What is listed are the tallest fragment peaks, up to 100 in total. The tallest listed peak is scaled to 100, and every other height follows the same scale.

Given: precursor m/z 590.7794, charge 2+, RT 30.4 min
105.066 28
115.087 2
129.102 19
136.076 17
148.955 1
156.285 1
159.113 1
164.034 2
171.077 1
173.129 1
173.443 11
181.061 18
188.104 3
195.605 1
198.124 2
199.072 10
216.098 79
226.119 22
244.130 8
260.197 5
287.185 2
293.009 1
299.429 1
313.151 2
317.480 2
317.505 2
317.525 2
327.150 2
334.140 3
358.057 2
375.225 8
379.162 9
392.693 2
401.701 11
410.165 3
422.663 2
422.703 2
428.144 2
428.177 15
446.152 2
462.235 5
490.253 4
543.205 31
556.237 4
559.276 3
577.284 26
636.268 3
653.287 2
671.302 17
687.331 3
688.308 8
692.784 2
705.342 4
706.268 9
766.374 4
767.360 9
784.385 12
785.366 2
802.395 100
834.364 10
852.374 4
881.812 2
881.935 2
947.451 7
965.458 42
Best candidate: SQYPQSDDKL 0.99
Elemental formula: C50H77N13O20 | Calculated monoisotopic mass: 1179.5408 Da | Error: +2.9 ppm | Matched intensity: 71% | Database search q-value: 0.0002 | Source protein: Arf-GAP with Rho-GAP domain, ANK repeat and PH domain-containing protein 2 (ARAP2, Q8WZ64) | Location: 137-146 | Species: Homo sapiens | Residues whose order the peaks leave open: S1-Q2, K9-L10
Peak labels: {"y2": 260.197, "y3": 375.225, "y4": 490.253, "y5": 577.284, "y6": 705.342, "y7": 802.395, "y7++": 401.701, "y8": 965.458, "b2": 216.098, "b3": 379.162, "y5-H2O": 559.276, "y6-H2O": 687.331, "y7-H2O": 784.385, "y7-NH3": 785.366, "y7-H2O++": 392.693, "y8-H2O": 947.451, "b2-NH3": 199.072, "a2": 188.104, "int. PQ-CO": 198.124, "int. PQ": 226.119, "int. DK": 244.130, "int. PQS": 313.151, "int. PQSD": 428.177, "int. QSDD": 446.152, "int. PQSDD": 543.205, "int. PQSDDK": 671.302, "immonium Y": 136.076}

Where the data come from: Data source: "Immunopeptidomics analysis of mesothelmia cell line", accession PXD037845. Species: Homo sapiens. Undigested sample; no protease applied. Which instrument? Orbitrap Fusion.